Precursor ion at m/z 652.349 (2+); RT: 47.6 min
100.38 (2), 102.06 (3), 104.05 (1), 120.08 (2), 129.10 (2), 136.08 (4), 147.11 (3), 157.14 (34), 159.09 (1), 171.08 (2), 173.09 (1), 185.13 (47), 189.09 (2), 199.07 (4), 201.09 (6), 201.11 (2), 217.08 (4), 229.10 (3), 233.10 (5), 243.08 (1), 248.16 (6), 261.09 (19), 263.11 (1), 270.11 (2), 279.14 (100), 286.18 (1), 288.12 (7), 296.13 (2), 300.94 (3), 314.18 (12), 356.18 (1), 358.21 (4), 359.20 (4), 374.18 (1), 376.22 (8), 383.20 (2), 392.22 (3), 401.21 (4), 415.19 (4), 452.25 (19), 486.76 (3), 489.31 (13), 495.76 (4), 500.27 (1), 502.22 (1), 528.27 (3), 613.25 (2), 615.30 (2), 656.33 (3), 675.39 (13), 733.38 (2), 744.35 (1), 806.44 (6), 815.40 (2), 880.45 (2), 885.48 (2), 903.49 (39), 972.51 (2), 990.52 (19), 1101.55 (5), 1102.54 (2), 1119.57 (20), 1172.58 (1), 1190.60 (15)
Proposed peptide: IAESPMWLQTK, 0.99
Modified residues: none | Elemental formula: C59H94N14O17S | Monoisotopic mass: 1302.6642 Da | Explained intensity: 68% | Backbone bonds with an ion: 10 of 10 | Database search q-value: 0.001 | From protein: Phenylalanine--tRNA ligase beta subunit (pheT, A0AAW9K3W0) | Measured neutral mass: 1302.683 Da | Order not shown by the fragments: none
Fragment assignments:
100.38 2 ?
102.06 3 immonium E
104.05 1 immonium M
120.08 2 ?
129.10 2 y1-H2O
136.08 4 ?
147.11 3 y1
157.14 34 a2
159.09 1 immonium W
171.08 2 ?
173.09 1 internal AE-CO
185.13 47 b2
189.09 2 internal ES-CO
199.07 4 internal ES-H2O
201.09 6 internal AE
201.11 2 internal PM-CO
217.08 4 internal ES
229.10 3 internal PM
233.10 5 ?
243.08 1 ?
248.16 6 y2
261.09 19 ?
263.11 1 ?
270.11 2 internal AES-H2O
279.14 100 ?
286.18 1 a3
288.12 7 internal AES
296.13 2 ?
300.94 3 ?
314.18 12 b3
356.18 1 ?
358.21 4 y3-H2O
359.20 4 y3-NH3
374.18 1 ?
376.22 8 y3
383.20 2 b4-H2O
392.22 3 ?
401.21 4 b4
415.19 4 internal PMW
452.25 19 y7^2
486.76 3 y8-H2O^2
489.31 13 y4
495.76 4 y8^2
500.27 1 ?
502.22 1 internal SPMW
528.27 3 internal PMWL
613.25 2 ?
615.30 2 ?
656.33 3 internal PMWLQ
675.39 13 y5
733.38 2 ?
744.35 1 ?
806.44 6 y6
815.40 2 ?
880.45 2 ?
885.48 2 y7-H2O
903.49 39 y7
972.51 2 y8-H2O
990.52 19 y8
1101.55 5 y9-H2O
1102.54 2 y9-NH3
1119.57 20 y9
1172.58 1 ?
1190.60 15 y10

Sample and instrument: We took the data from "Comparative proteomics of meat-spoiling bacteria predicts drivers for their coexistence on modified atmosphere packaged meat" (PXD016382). The sample: material: bacterial cells; medium: meat simulation medium; time: exponential growth phase. Digested with trypsin. Fragmentation was carried out by HCD, with Q Exactive HF-X as the instrument.